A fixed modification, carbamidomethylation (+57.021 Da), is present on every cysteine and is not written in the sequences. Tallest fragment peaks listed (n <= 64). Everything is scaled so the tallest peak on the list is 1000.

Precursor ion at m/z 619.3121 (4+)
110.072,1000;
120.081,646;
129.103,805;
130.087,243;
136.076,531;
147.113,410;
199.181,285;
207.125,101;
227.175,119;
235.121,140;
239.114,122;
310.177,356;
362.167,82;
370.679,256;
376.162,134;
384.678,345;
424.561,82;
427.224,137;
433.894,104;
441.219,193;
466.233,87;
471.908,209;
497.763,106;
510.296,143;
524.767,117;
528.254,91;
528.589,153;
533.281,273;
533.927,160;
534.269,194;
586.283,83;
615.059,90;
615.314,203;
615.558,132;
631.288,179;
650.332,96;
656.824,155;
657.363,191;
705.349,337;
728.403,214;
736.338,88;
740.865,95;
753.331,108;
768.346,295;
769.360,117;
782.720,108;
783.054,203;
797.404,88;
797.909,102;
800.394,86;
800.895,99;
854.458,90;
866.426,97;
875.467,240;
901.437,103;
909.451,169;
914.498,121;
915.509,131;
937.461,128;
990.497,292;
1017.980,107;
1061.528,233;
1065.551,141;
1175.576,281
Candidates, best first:
#1 KGVDACHLLAPHNADFAFSLYK 0.99
Theoretical neutral mass: 2473.2213 Da
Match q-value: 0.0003
Cleavage: one end was not made by the enzyme
Residues whose order the peaks leave open: G2-C6, S19-L20
Peak labels:
110.072 → imm(H)
120.081 → imm(F)
129.103 → y1-H2O
130.087 → y1-NH3
136.076 → imm(Y)
147.113 → y1
199.181 → LL-CO internal
207.125 → PH-CO internal
227.175 → LL internal
235.121 → PH internal
310.177 → y2
376.162 → b7-NH3^2+
384.678 → b7^2+
433.894 → b12^3+
441.219 → b8^2+
471.908 → b13^3+
497.763 → b9^2+
510.296 → y4
524.767 → b10-NH3^2+
533.281 → b10^2+
533.927 → b15^3+
615.059 → precursor-NH3^4+
615.314 → y16^3+
631.288 → b6
650.332 → b12^2+
656.824 → y11^2+
657.363 → y5
705.349 → y12^2+
728.403 → y6
740.865 → y13^2+
768.346 → b7
782.720 → y21^3+
783.054 → y21^3+ 13C
797.404 → y14^2+
797.909 → y14^2+ 13C
800.394 → b15^2+
800.895 → b15^2+ 13C
875.467 → y7
909.451 → b17^2+
990.497 → y8
1017.980 → b19-NH3^2+
1061.528 → y9
1065.551 → b10
1175.576 → y10

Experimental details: Sample source (organism): Danio rerio. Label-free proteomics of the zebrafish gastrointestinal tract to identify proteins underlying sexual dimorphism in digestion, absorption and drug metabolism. The sample: material: gastrointestinal tract. Digestion was done with trypsin. Setup: Q Exactive HF, HCD.